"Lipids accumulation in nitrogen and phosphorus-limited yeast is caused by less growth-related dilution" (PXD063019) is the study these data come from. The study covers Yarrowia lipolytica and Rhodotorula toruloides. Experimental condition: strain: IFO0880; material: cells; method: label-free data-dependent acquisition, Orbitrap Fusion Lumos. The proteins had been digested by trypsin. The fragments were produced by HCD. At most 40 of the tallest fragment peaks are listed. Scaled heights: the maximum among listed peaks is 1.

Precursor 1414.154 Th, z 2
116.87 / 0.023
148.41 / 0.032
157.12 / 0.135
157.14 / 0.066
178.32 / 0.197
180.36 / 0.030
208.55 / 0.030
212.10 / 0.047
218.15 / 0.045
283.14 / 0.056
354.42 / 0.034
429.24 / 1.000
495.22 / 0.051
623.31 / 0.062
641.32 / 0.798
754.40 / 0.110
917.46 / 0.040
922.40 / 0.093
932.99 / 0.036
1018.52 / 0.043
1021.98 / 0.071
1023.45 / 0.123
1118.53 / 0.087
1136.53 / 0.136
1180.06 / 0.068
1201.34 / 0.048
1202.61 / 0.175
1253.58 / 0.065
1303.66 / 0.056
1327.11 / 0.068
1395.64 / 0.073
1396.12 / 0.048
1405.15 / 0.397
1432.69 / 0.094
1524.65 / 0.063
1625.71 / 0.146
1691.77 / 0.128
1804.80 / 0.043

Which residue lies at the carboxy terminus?
Lysine, written K.

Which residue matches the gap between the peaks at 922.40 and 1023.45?
Taking the difference yields 101.05, in agreement with threonine (T), residue mass 101.05.

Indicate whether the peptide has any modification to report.
No reportable modification.

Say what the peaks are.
[(212.10, "internal-PN"), (218.15, "y2"), (283.14, "internal-PNA"), (429.24, "y4"), (495.22, "internal-PDPNA"), (623.31, "y6-H2O"), (641.32, "y6"), (754.40, "y7"), (917.46, "y8"), (922.40, "b9"), (1018.52, "y9"), (1021.98, "y19++"), (1023.45, "b10"), (1118.53, "b11-H2O"), (1136.53, "b11"), (1180.06, "y23++"), (1202.61, "y11"), (1253.58, "y24++"), (1303.66, "y12"), (1327.11, "y25++"), (1395.64, "b14"), (1405.15, "p-H2O++"), (1432.69, "y13"), (1524.65, "b15"), (1625.71, "b16"), (1691.77, "y16")]

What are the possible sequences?
SSFFTGSAHTLGSDETPSTYIPDPNAK 0.99

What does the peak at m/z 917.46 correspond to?
For m/z 917.46, the assignment is y8: the last 8 residues (YIPDPNAK), charge 1+.

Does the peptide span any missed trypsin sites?
No site was missed.